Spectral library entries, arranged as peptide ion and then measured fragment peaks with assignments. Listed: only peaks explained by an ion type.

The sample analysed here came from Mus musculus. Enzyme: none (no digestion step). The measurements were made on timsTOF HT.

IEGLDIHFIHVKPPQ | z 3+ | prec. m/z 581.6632
341.185 61 <y3>
398.221 12 <int. IHF>
415.186 21 <int. EGLD>
469.276 73 <y4>
551.816 28 <y9(2+)>
568.344 14 <y5>
608.352 58 <y10(2+)>
641.342 22 <b6>
705.409 31 <y6>
750.928 94 <y13(2+)>
751.423 100 <y13(2+) isotope>
815.444 100 <y14(2+)>
925.478 33 <b8>
1175.640 18 <b10>
Estimated confidence: 0.99